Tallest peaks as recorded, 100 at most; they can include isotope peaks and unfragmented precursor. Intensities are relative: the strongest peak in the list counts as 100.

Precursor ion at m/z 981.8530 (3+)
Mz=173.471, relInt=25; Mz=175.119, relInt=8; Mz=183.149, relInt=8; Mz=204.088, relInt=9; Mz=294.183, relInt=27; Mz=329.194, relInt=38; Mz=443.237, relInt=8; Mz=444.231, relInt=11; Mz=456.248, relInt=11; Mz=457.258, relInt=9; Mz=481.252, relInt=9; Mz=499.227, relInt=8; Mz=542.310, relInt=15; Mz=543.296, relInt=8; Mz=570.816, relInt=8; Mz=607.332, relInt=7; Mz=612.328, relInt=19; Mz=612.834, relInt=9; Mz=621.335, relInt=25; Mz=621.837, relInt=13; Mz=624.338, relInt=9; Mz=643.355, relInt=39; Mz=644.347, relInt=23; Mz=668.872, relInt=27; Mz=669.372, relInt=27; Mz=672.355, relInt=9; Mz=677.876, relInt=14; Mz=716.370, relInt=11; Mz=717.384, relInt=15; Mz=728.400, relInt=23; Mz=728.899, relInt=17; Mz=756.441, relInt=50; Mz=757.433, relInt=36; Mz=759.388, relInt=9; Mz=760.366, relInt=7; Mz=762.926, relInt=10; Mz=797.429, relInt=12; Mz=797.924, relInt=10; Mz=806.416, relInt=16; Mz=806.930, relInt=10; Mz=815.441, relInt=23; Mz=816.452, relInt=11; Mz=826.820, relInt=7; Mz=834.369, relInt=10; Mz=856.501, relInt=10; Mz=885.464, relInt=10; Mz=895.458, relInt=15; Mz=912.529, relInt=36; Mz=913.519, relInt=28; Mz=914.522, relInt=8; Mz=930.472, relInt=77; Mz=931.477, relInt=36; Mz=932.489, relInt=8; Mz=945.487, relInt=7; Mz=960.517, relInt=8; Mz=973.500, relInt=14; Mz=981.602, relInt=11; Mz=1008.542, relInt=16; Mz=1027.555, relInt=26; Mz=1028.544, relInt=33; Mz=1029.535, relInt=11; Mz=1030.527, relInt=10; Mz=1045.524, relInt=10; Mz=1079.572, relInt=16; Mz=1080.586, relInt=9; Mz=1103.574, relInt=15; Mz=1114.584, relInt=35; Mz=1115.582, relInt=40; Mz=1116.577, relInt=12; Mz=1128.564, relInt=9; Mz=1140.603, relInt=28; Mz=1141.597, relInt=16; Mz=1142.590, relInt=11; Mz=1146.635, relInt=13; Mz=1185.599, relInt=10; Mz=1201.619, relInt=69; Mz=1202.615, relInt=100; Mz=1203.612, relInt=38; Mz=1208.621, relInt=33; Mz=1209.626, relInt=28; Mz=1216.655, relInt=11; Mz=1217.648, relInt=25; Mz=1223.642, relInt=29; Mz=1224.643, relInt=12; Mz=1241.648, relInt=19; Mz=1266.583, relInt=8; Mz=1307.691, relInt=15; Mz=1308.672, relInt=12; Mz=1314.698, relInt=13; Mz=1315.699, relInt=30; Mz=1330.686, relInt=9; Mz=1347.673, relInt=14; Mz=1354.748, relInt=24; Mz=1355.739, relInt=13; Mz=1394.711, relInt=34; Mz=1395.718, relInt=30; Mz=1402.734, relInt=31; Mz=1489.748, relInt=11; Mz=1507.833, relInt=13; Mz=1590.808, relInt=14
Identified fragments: 175.12 [y(1) +R], 329.19 [y(3) +GP], 443.24 [y(4) +N], 542.31 [y(5) +V], 643.36 [y(6) +T], 756.44 [y(7) +L], 912.53 [y(9) +GV], 1027.56 [y(10) +D], 1114.58 [y(11) +S], 1201.62 [y(12) +S], 1314.70 [y(13) +L], 716.37 [b(6)], 815.44 [b(7) +V], 930.47 [b(8) +D], 1140.60 [b(10) +PL], 570.82 [b(10) 2+], 1241.65 [b(11) +T], 621.34 [b(11) 2+], 1354.75 [b(12) +I], 677.88 [b(12) 2+], 728.40 [b(13) 2+ +T], 797.43 [b(7)-H2O], 1223.64 [b(11)-H2O], 612.33 [b(11)-H2O 2+], 668.87 [b(12)-H2O 2+], 669.37 [b(12)-NH3 2+], 806.42 [b(15)-H2O 2+], 806.93 [b(15)-NH3 2+], 612.83 [b(11)-H2O 2+ iso1], 621.84 [b(11) 2+ iso1], 728.90 [b(13) 2+ iso1], 816.45 [b(7) iso1], 931.48 [b(8) iso1], 1115.58 [y(11) iso1], 1116.58 [y(11) iso2], 1141.60 [b(10) iso1], 1202.62 [y(12) iso1], 1203.61 [y(12) iso2], 1224.64 [b(11)-H2O iso1]
Sequence: YRIPADVDPLTITSSLSSDGVLTVNGPR (prob. 0.99)
Formula: C128H211N35O44 | Mass error: +0.8 ppm | Bonds covered: 18 of 27 | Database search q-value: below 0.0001 | Measured neutral mass: 2942.537 Da | Order not shown by the fragments: Y1-D6, P9-L10, G20-V21, G26-P27

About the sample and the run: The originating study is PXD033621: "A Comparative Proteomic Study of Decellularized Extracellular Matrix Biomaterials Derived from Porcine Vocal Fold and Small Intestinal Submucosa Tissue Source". The sample was prepared from Sus scrofa. Sample details: material: vocal fold; treatment: decellularized. Peptides were produced with trypsin as the protease. The data come from Orbitrap Fusion.